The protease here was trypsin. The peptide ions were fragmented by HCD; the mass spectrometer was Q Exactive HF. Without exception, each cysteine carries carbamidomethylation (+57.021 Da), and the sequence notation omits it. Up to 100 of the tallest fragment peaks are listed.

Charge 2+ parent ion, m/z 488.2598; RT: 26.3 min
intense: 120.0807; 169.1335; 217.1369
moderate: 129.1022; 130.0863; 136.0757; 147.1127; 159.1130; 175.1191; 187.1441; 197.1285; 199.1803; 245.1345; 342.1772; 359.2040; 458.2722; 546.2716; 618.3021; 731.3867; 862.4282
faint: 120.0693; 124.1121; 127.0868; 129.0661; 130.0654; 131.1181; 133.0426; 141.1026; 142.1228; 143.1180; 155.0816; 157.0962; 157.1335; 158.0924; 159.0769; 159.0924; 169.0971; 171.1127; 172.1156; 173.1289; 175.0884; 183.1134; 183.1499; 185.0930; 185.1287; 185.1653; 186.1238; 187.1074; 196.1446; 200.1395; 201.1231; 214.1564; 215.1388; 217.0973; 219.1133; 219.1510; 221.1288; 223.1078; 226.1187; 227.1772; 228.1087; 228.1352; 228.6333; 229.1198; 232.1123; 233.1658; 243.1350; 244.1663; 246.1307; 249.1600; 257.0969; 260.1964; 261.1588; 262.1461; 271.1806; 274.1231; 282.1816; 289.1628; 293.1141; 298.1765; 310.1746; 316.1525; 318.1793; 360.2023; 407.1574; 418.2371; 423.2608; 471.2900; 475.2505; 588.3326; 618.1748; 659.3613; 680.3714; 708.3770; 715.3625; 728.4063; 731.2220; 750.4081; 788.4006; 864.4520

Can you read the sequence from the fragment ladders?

Given a precursor m/z of 488.2598 and a charge of 2+, the neutral mass equals 974.505 Da.

Stepping through the y ions from the C-terminus, beginning from water plus a proton (19.018):
y1 175.1191: +156.1013 = R
y3 359.2040: +184.0849 = a gap that fits P + S (order open)
y4 458.2722: +99.0682 = V
y5 618.3021: +160.0299 = C(+57.02)
y6 731.3867: +113.0846 = L/I
y7 862.4282: +131.0415 = M
What is left from the last y ion to MH+: 113.08 = L/I

Reading, N- to C-terminus: LMLCV[gap 184.0849]R (unresolved stretches are given as masses). I and L are not distinguished.

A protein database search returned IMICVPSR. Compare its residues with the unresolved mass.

- PS: calculated 184.085, observed 184.0849
The peptide's calculated mass is 974.504 Da.

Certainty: confident, 99%
Fragment annotation: 217.1369 a2; 731.3867 y6; 618.3021 y5; 245.1345 b2; 175.1191 y1; 359.2040 y3; 458.2722 y4; 342.1772 y3-NH3; 862.4282 y7; 158.0924 y1-NH3; 133.0426 imm C(cam); 221.1288 y4-NH3²⁺